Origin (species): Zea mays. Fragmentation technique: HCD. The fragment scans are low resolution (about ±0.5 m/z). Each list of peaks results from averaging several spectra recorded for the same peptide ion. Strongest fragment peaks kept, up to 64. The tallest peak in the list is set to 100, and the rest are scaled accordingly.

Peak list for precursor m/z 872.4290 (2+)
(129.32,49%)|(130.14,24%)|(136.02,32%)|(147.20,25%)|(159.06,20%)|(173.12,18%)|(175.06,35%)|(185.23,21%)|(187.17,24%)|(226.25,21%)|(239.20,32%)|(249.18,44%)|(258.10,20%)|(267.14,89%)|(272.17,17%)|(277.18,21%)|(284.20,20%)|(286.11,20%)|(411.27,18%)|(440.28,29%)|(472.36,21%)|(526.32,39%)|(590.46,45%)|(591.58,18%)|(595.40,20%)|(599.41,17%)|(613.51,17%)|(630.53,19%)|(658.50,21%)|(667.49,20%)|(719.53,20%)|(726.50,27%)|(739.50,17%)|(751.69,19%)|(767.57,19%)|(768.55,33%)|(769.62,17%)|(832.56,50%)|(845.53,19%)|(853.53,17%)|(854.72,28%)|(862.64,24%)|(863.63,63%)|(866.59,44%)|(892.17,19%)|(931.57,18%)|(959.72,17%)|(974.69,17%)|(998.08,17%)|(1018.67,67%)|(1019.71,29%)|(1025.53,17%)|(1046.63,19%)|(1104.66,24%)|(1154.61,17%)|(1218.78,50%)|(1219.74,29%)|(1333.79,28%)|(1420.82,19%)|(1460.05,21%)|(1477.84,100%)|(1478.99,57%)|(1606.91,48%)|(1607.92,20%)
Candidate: HEGSDSLSVLESSLQR (confidence 0.99)
Chemical formula: C71H118N22O29
Calculated monoisotopic mass: 1742.8435 Da
Bonds covered: 11 of 15
Order taken from the database: S6-L7, S12-Q15
Marked peaks: 175.06 (y1), 239.20 (a2), 249.18 (b2-18), 267.14 (b2), 411.27 (b4), 526.32 (b5), 590.46 (y5), 591.58 (y5 iso1), 595.40 (b6-18), 658.50 (y12-18^2), 667.49 (y12^2), 719.53 (y6), 726.50 (b7), 739.50 (y14^2), 832.56 (y7), 863.63 (precursor-18^2), 931.57 (y8), 1018.67 (y9), 1019.71 (y9 iso1), 1025.53 (b10), 1154.61 (b11), 1218.78 (y11), 1219.74 (y11 iso1), 1333.79 (y12), 1420.82 (y13), 1477.84 (y14), 1478.99 (y14 iso1), 1606.91 (y15), 1607.92 (y15 iso1)